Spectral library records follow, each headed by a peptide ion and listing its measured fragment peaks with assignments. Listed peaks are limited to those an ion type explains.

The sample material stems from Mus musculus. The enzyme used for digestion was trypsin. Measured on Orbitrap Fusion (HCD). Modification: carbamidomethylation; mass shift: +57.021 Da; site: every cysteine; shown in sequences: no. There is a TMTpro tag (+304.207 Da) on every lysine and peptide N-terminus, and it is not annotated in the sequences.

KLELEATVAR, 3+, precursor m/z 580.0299
158.09 15 y1-NH3+
175.12 100 y1+
229.13 22 y2-NH3+
305.22 55 cleaved tag
369.26 33 b1++
425.80 16 b2++
490.33 34 b3++
517.31 57 y5+
546.87 29 b4++
611.39 39 b5++
646.35 16 y6+
646.91 29 b6++
688.43 39 b7-H2O++
697.43 23 b7++
759.44 34 y7+
888.48 16 y8+
1001.56 40 y9+
Certainty: 99%

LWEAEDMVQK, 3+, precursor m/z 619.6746
101.07 7 imm Q
102.06 9 imm E
104.05 14 imm M
173.09 7 int EA-CO
201.09 14 int EA
245.08 11 int ED
281.68 12 y2-NH3++
305.22 17 cleaved tag
316.11 10 int AED
390.30 9 a1+
418.30 40 b1+
451.32 100 y1+
561.37 8 y2-H2O+
562.35 22 y2-NH3+
579.38 44 y2+
604.38 21 b2+
678.45 8 y3+
733.42 52 b3+
804.46 20 b4+
1048.53 74 b6+
1179.57 8 b7+
Certainty: 99%

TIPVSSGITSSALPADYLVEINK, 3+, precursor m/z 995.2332
169.10 13 int PA
189.09 8 int TS
284.13 37 int PAD
305.22 16 cleaved tag
406.27 21 b1+
447.19 28 int PADY
451.32 47 y1+
519.35 80 b2+
560.27 16 int PADYL
565.37 79 y2+
659.34 9 int PADYLV
678.45 38 y3+
715.47 53 b4+
802.50 30 b5+
807.49 54 y4+
889.53 14 b6+
906.56 35 y5+
946.56 100 b7+
1059.64 32 b8+
1405.79 12 b12+
1465.82 39 y10+
1518.87 25 b13+
Certainty: 99%

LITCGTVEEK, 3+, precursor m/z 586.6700
102.06 8 imm E
173.13 9 int TV-CO
201.12 13 int TV
229.12 10 int VE
281.68 15 y2-H2O++
305.22 33 cleaved tag
390.30 7 a1+
418.30 54 b1+
451.32 100 y1+
531.38 78 b2+
562.36 12 y2-H2O+
580.36 67 y2+
614.42 25 b3-H2O+
632.43 59 b3+
691.40 22 y3-H2O+
709.41 62 y3+
792.46 21 b4+
808.48 13 y4+
849.48 31 b5+
922.54 10 a6+
932.52 68 b6-H2O+
950.54 20 b6+
Certainty: 99%

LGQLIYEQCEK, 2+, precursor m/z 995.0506
136.08 60 imm Y
305.22 61 cleaved tag
390.30 29 a1+
418.30 78 b1+
451.32 100 y1+
603.38 73 b3+
716.46 77 b4+
740.40 32 y3+
829.55 62 b5+
868.45 28 y4+
1121.66 24 b7+
1160.57 71 y6+
1273.64 29 y7+
Certainty: 99%

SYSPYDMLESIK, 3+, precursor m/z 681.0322
102.06 5 imm E
104.05 16 imm M
136.08 4 imm Y
305.22 11 cleaved tag
376.15 63 int PYD
392.25 6 b1+
451.32 84 y1+
507.19 6 int PYDM
555.31 15 b2+
564.41 30 y2+
624.33 9 b3-H2O+
642.34 74 b3+
651.44 38 y3+
780.48 27 y4+
874.47 6 a5+
902.46 11 b5+
1017.49 100 b6+
1148.53 27 b7+
Certainty: 99%